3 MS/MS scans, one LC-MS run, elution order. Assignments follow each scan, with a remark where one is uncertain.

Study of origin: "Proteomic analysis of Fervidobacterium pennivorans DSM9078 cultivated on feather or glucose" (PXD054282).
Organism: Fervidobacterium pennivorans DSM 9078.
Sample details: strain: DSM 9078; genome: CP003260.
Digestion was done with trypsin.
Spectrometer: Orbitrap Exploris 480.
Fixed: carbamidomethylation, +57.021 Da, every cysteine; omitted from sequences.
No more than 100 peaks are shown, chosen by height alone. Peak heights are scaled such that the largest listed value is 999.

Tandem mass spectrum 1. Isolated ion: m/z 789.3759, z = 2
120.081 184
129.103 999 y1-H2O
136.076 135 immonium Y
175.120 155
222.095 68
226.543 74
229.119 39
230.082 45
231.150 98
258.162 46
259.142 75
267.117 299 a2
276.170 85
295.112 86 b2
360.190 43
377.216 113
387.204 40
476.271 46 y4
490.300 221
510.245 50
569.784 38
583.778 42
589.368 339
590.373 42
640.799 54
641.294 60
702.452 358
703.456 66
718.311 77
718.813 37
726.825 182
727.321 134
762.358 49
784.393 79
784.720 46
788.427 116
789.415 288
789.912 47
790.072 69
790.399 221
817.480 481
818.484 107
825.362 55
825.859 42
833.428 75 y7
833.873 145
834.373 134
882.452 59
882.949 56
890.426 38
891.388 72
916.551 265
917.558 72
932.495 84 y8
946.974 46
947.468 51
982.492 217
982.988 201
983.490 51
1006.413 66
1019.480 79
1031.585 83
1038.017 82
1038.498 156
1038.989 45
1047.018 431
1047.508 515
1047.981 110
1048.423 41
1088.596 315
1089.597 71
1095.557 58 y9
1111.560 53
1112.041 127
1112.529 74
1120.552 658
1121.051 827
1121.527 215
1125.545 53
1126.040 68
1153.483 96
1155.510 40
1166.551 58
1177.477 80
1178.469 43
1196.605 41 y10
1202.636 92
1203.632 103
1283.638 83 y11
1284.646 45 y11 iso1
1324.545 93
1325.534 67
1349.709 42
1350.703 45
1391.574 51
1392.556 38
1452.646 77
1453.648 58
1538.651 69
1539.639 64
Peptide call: MYSTYVEEVELSK
Probability: 0.90
Chemical formula: C70H108N14O25S
Theoretical neutral mass: 1576.7331 Da
Share of listed intensity explained: 15%

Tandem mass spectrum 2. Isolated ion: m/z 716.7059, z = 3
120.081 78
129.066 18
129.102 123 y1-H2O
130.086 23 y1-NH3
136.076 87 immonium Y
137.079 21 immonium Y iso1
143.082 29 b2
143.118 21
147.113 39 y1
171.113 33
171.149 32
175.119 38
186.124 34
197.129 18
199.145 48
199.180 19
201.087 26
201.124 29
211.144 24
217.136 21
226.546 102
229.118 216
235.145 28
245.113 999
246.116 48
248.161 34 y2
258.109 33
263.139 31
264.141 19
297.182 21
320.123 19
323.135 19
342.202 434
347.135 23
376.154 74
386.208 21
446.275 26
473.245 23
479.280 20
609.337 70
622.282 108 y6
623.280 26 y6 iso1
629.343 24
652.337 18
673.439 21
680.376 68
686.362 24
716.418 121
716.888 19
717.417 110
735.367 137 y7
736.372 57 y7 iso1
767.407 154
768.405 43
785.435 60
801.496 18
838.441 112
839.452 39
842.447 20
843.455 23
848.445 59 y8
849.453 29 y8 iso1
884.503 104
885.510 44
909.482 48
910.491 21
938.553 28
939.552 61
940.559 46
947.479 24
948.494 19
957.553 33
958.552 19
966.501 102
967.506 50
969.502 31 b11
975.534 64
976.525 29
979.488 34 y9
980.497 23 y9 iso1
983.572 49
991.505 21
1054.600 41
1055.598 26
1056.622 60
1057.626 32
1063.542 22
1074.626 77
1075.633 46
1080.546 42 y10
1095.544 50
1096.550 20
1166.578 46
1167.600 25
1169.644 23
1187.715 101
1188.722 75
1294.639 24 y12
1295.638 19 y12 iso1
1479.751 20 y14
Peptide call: AALGAEGVGKDVTMIIGN(-nh3)GYTK
Probability: 0.35

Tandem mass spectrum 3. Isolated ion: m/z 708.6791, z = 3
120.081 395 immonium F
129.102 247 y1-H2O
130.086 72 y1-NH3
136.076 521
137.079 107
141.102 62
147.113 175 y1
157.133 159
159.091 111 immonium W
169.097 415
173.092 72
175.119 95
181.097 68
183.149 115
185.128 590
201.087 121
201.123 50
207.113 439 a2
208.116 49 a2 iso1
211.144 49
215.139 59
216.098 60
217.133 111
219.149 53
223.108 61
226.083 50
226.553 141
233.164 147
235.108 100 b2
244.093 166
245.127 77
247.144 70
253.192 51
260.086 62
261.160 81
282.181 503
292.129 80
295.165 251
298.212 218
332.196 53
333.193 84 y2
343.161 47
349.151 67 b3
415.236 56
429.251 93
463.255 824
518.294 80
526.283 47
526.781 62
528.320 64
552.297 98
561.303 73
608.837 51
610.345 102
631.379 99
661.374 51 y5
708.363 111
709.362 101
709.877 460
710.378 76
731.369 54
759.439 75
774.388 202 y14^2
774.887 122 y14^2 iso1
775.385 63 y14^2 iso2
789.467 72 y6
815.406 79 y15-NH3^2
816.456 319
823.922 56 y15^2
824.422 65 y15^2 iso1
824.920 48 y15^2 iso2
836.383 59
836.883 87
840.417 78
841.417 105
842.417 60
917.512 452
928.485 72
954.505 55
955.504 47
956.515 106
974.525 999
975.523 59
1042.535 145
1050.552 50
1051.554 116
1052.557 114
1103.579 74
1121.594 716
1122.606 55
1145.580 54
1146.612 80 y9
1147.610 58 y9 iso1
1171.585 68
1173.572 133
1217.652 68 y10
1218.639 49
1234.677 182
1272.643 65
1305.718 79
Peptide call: SFNEVSGDAADEIKNLTWK
Probability: 0.99
Chemical formula: C93H142N24O33
Theoretical neutral mass: 2123.0171 Da
Share of listed intensity explained: 19%